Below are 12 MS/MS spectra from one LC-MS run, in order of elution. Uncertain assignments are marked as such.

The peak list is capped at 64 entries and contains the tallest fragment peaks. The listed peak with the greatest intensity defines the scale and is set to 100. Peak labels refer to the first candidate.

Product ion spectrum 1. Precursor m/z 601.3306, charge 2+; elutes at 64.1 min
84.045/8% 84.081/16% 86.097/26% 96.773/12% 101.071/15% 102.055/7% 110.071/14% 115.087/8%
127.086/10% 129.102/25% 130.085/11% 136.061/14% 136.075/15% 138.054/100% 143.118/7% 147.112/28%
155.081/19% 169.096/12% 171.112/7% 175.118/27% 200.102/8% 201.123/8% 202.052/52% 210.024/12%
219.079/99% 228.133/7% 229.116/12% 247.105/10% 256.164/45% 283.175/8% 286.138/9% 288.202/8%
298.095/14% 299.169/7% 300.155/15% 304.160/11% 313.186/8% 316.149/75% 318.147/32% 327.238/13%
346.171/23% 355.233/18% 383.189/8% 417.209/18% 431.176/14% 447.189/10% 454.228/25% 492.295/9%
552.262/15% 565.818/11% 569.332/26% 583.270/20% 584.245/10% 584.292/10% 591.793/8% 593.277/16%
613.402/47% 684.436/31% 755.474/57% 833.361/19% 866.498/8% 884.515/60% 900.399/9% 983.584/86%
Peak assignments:
y1: 147.11
y5: 613.40
y6: 684.44
y7: 755.47
y8: 884.52
y9: 983.58
y9^2+: 492.30
y10^2+: 565.82
b2: 219.08
b3: 318.15
b4: 447.19
y1-H2O: 129.10
y1-NH3: 130.09
y8-H2O: 866.50
b2-CH4SO: 155.08
b4-CH4SO: 383.19
b5-CH4SO: 454.23
p-CH4SO^2+: 569.33
int VEA: 300.16
Imm-E-H2O: 84.05
Imm-K-NH3: 84.08
Imm-L/I: 86.10
Imm-E: 102.06
Plausible peptides:
1. AM[Oxidation]VEAAPK[Carbamidomethyl]AIK 70%

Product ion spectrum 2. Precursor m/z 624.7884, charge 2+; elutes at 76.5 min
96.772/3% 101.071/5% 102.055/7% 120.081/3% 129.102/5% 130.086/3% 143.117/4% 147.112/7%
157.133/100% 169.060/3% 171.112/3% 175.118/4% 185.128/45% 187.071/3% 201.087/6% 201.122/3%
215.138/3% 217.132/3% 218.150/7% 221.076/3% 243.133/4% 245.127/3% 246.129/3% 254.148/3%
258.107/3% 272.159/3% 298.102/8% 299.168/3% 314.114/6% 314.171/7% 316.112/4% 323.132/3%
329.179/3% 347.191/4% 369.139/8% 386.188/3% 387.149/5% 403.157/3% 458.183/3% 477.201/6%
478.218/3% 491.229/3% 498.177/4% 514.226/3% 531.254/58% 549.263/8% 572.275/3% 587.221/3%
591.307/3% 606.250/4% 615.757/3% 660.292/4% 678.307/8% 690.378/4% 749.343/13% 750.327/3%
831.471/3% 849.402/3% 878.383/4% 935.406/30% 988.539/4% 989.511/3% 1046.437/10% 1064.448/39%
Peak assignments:
y1: 147.11
y2: 218.15
y3: 347.19
y4: 549.26
y5: 678.31
y6: 749.34
y7: 878.38
y8: 935.41
y9: 1064.45
b2: 185.13
b3: 314.17
y1-H2O: 129.10
y1-NH3: 130.09
y2-NH3: 201.12
y3-H2O: 329.18
y4-H2O: 531.25
y5-H2O: 660.29
y9-H2O: 1046.44
a2: 157.13
int EG-H2O: 169.06
int EG: 187.07
int EA: 201.09
int IE-CO: 215.14
int IE: 243.13
int GEA: 258.11
int EGE-H2O: 298.10
int EGE: 316.11
int EGEA: 387.15
int AEW[Oxidation]: 403.16
Imm-E: 102.06
Plausible peptides:
1. AIEGEAEW[Oxidation]EAK 45%
2. ALEGEAEW[Oxidation]EAK 45%
Mass alone cannot separate the I and L versions.

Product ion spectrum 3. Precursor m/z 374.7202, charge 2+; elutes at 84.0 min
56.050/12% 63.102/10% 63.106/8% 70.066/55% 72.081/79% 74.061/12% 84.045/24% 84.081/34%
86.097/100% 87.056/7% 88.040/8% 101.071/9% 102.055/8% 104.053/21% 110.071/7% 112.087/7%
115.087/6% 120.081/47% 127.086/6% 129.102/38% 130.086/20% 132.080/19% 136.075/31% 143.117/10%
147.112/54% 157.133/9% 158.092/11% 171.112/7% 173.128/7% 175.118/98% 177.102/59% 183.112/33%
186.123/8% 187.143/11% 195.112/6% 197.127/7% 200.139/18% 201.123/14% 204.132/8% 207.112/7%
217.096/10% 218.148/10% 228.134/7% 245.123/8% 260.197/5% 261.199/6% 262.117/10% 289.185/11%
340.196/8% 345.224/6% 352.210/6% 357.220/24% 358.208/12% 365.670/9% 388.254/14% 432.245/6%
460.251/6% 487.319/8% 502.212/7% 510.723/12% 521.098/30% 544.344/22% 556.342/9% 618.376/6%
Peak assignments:
y1: 147.11
y2: 218.15
y3: 289.19
y4: 388.25
y5: 487.32
y6: 544.34
b2: 262.12
b4: 460.25
y1-H2O: 129.10
y1-NH3: 130.09
y2-H2O: 200.14
y2-NH3: 201.12
a1: 177.10
Imm-V: 72.08
Imm-K-NH3: 84.08
Imm-F: 120.08
Plausible peptides:
1. [Carbamidomethyl]-FGVVAAK 90%
Matched intensity: 37%; Order not fixed by the main ion series: none

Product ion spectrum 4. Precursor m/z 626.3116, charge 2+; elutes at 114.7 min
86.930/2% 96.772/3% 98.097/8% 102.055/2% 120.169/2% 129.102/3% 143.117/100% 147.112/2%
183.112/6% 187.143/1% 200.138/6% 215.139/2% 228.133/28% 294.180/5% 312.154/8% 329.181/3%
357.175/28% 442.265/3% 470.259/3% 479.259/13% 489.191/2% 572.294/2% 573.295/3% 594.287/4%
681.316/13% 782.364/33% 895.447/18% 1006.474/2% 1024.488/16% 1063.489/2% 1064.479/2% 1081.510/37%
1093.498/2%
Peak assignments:
y1: 147.11
y2: 294.18
y4: 479.26
y5: 594.29
y6: 681.32
y7: 782.36
y8: 895.45
y9: 1024.49
y10: 1081.51
b2: 228.13
b3: 357.18
b4: 470.26
y1-H2O: 129.10
y9-H2O: 1006.47
y10-NH3: 1064.48
a1: 143.12
a2: 200.14
a3: 329.18
a4: 442.27
int IT-CO: 187.14
int IT: 215.14
Imm-E: 102.06
Plausible peptides:
1. [Carbamidomethyl]-IGEITSDGQFK 55%

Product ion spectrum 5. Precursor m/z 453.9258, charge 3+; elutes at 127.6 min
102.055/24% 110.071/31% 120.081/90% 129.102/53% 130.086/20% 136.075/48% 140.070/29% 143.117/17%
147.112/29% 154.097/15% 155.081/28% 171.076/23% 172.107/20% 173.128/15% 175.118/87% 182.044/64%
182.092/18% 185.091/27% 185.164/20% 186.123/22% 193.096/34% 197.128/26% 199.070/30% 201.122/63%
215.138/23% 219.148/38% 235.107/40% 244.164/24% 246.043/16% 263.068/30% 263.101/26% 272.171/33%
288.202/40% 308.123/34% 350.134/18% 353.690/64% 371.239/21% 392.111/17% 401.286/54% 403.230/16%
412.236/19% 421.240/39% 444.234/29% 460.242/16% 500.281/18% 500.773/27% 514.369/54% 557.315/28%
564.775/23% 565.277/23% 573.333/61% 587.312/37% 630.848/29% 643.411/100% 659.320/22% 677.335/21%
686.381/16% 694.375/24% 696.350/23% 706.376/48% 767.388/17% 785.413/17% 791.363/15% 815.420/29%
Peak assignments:
y1: 175.12
y2: 272.17
y3: 371.24
y3^2+: 186.12
y4: 500.28
y5: 587.31
y6: 686.38
y7: 815.42
y8^2+: 500.77
y9^2+: 557.32
y10^2+: 630.85
a2: 219.15
Imm-E: 102.06
Imm-F: 120.08
Plausible peptides:
1. VFLK[Carbamidomethyl]EVSEVPR 75%

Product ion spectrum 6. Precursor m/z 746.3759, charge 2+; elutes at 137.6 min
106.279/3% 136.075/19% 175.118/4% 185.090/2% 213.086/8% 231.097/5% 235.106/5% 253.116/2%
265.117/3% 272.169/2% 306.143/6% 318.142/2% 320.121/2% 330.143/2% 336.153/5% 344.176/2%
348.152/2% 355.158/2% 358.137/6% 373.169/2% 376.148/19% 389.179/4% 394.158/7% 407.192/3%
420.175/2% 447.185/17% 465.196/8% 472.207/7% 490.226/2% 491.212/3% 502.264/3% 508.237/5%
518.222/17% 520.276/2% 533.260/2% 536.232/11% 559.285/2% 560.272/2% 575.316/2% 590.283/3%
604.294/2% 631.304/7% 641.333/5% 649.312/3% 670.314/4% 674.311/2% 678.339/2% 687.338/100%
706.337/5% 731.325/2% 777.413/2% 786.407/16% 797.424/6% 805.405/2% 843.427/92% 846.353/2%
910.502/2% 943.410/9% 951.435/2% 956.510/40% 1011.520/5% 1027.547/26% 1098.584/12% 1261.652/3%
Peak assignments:
y1: 175.12
y6: 590.28
y7: 687.34
y7^2+: 344.18
y8: 786.41
y9: 843.43
y10: 956.51
y11: 1027.55
y12: 1098.58
y13: 1261.65
b2: 231.10
b3: 394.16
b4: 465.20
b5: 536.23
b6: 649.31
b7: 706.34
b8: 805.41
y5-NH3: 472.21
y7-NH3: 670.31
b2-H2O: 213.09
b3-H2O: 376.15
b4-H2O: 447.19
b5-H2O: 518.22
b6-H2O: 631.30
a5: 508.24
a7: 678.34
a8: 777.41
int YA: 235.11
int TY: 265.12
int YAA: 306.14
int TYA-H2O: 318.14
int TYA: 336.15
int TYAA: 407.19
Imm-Y: 136.08
Plausible peptides:
1. ETYAALGVPTGS[Formyl]AAR 65%
2. ETYAALGVPT[Formyl]GSAAR 20%
The doubt is over which residue is modified.

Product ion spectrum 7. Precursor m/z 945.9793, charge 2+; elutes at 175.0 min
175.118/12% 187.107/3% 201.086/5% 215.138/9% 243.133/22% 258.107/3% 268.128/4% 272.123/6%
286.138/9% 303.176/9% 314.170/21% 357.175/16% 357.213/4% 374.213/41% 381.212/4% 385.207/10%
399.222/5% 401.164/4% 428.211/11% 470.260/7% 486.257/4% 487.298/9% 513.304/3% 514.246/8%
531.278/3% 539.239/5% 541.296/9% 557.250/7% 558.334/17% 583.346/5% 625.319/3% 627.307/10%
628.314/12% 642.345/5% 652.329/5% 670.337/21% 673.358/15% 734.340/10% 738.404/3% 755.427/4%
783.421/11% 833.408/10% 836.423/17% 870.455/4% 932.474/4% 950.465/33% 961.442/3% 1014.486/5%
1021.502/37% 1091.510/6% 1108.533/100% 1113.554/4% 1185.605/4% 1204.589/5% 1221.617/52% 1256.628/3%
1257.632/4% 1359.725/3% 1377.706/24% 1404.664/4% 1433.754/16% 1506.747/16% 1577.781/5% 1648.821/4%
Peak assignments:
y1: 175.12
y2: 303.18
y3: 374.21
y4: 487.30
y5: 558.33
y6: 673.36
y7: 836.42
y8: 950.47
y9: 1021.50
y10: 1108.53
y11: 1221.62
y12: 1377.71
y13: 1506.75
y14: 1577.78
y15: 1648.82
b2: 243.13
b3: 314.17
b4: 385.21
b5: 514.25
b6: 670.34
b7: 783.42
b8: 870.46
b13: 1404.66
y10-NH3: 1091.51
y11-NH3: 1204.59
b6-H2O: 652.33
a2: 215.14
a4: 357.21
a5: 486.26
a6: 642.35
a7: 755.43
int EA: 201.09
int EK[Formyl]-H2O: 268.13
int EAA: 272.12
int EK[Formyl]: 286.14
int AEK[Formyl]: 357.18
int EK[Formyl]L-H2O: 381.21
int EK[Formyl]L: 399.22
int EAAE: 401.16
int AAEK[Formyl]: 428.21
int AEK[Formyl]L: 470.26
Plausible peptides:
1. LEAAEK[Formyl]LSANYDAIAQR 90%
Matched intensity: 82%; Order not fixed by the main ion series: L1-E2

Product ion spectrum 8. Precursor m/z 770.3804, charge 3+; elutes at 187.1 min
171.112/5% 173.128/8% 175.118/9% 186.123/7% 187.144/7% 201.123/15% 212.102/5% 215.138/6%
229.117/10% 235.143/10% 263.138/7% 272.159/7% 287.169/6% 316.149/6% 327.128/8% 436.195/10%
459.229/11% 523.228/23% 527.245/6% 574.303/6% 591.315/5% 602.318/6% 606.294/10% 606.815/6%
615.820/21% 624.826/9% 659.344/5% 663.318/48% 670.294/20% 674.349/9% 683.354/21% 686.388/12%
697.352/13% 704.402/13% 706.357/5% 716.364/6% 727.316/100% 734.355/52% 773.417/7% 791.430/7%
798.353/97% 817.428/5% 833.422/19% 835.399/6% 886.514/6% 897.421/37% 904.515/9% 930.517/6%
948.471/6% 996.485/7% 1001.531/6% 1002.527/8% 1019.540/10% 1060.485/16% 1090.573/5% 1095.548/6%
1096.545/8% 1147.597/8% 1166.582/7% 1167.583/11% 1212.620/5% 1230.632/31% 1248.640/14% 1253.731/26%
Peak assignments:
y1: 175.12
y3: 436.20
y4: 523.23
y5: 670.29
y6: 727.32
y7: 798.35
y8: 897.42
y9: 1060.49
b2: 229.12
b5: 591.32
b6: 704.40
b7: 791.43
b8: 904.52
b9: 1019.54
b10: 1090.57
b11: 1147.60
b11^2+: 574.30
b12: 1248.64
b12^2+: 624.83
b13^2+: 706.36
y4-CH4SO: 459.23
y5-CH4SO: 606.29
y6-CH4SO: 663.32
y7-CH4SO: 734.36
y8-CH4SO: 833.42
y9-CH4SO: 996.49
b6-H2O: 686.39
b7-H2O: 773.42
b9-H2O: 1001.53
b12-H2O: 1230.63
b12-H2O^2+: 615.82
b13-H2O^2+: 697.35
a2: 201.12
int VA: 171.11
int VY-CO: 235.14
int VY: 263.14
int ALS: 272.16
int SID: 316.15
b9-H2O 13C: 1002.53
Plausible peptides:
1. EVYKALSIDAGTYVAGFSNM[Oxidation]R isolated at M+1 99%
Matched intensity: 78%; Order not fixed by the main ion series: E1-V2, Y3-A5, N19-M20

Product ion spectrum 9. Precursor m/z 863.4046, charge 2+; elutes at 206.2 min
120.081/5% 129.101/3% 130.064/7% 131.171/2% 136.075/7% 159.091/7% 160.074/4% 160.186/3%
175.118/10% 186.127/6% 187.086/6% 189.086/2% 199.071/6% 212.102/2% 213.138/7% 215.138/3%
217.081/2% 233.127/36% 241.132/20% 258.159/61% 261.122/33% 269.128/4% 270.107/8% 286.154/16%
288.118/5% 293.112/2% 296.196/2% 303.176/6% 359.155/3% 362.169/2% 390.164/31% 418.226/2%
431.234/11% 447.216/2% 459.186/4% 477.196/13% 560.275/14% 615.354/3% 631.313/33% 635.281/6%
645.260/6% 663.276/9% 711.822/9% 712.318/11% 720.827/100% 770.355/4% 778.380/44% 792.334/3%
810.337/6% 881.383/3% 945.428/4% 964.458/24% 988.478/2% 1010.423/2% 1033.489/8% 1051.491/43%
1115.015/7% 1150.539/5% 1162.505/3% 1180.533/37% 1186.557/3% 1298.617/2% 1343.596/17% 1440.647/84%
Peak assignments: no assignments
Plausible peptides: unassigned

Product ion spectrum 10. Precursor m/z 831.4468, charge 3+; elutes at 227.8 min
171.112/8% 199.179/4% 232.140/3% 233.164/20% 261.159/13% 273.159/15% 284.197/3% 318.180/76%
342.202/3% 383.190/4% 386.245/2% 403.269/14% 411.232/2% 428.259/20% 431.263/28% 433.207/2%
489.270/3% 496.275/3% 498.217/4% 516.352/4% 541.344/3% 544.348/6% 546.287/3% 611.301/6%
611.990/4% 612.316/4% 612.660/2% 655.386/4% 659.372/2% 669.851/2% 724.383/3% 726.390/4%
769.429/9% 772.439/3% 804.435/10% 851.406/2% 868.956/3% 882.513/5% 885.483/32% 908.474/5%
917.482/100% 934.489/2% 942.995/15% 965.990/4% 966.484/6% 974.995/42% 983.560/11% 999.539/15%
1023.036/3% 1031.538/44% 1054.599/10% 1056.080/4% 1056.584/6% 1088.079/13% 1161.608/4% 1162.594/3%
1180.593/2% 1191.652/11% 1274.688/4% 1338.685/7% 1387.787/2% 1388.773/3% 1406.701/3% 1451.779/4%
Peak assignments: no assignments
Plausible peptides: unidentified

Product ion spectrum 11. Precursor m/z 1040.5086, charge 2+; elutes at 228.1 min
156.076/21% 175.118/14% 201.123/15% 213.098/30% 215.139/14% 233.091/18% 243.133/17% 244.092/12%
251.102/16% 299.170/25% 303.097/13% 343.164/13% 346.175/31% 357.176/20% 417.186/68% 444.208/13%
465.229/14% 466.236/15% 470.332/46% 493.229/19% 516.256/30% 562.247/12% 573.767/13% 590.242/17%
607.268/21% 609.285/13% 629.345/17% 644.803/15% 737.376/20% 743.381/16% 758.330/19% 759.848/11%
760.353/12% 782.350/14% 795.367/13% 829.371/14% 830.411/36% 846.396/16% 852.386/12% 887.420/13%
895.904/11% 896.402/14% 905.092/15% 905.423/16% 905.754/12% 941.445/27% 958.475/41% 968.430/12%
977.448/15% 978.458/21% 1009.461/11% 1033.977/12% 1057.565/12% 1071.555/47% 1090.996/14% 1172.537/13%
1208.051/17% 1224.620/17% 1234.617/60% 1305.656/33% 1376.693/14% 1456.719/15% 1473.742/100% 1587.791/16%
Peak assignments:
y1: 156.08
y2: 213.10
y4: 417.19
y5: 516.26
y6: 629.35
y7: 743.38
y8: 830.41
y9: 958.48
y10: 1071.56
y11: 1234.62
y12: 1305.66
y13: 1376.69
y14: 1473.74
y14^2+: 737.38
y15: 1587.79
b2: 251.10
b4: 493.23
b5: 607.27
b8: 846.40
b9: 1009.46
y9-NH3: 941.45
y14-NH3: 1456.72
b2-H2O: 233.09
b3-H2O: 346.18
b5-NH3: 590.24
b7-NH3: 758.33
b8-NH3: 829.37
int SL: 201.12
int LE-CO: 215.14
int LE: 243.13
int EN: 244.09
int LEN: 357.18
int SLEN: 444.21
Plausible peptides:
1. YSLENPAAYIQSNLVGFGH 99%
Matched intensity: 65%; Order not fixed by the main ion series: Y1-S2, L3-E4, G16-F17

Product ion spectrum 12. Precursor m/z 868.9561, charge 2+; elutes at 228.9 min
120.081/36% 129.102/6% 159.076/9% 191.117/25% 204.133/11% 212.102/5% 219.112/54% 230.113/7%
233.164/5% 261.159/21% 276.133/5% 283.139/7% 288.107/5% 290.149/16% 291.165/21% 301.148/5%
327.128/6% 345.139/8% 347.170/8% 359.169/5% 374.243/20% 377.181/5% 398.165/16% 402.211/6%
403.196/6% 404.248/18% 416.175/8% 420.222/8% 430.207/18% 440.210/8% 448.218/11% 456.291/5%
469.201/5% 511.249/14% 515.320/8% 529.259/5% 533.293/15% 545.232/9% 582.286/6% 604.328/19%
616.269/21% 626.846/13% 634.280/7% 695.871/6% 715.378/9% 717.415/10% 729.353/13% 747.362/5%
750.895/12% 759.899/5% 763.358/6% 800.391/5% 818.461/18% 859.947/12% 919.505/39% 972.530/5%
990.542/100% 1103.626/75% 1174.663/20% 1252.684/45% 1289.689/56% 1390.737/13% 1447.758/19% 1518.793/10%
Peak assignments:
y2: 204.13
y3: 291.17
y4: 404.25
y5: 533.29
y6: 604.33
y7: 717.42
y8: 818.46
y9: 919.51
y10: 990.54
y11: 1103.63
y12: 1174.66
y13: 1289.69
y14: 1390.74
y14^2+: 695.87
y15: 1447.76
y16: 1518.79
y16^2+: 759.90
b2: 219.11
b3: 290.15
b4: 347.17
b5: 448.22
b7: 634.28
b8: 747.36
y1-H2O: 129.10
y10-H2O: 972.53
y15-H2O^2+: 715.38
y16-H2O^2+: 750.90
b5-H2O: 430.21
b6-H2O: 545.23
b7-H2O: 616.27
b8-H2O: 729.35
b9-H2O: 800.39
a2: 191.12
a5: 420.22
p-H2O^2+: 859.95
int GT: 159.08
int AGT-H2O: 212.10
int AGT: 230.11
int AAGT: 301.15
int AGTN[Deamidated]: 345.14
Imm-F: 120.08
Plausible peptides:
1. FAAGTN[Deamidated]AIATTLAELSGK 99%
Matched intensity: 77%; Order not fixed by the main ion series: F1-A2, G17-K18

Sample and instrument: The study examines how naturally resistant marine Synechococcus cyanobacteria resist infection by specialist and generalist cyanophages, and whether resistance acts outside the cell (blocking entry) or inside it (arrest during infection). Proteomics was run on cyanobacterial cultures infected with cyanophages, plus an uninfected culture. The sample: organism: Synechococcus; treatment: cyanophage infection. The proteins underwent trypsin digestion. Mass spectrometer Q Exactive, fragmentation HCD.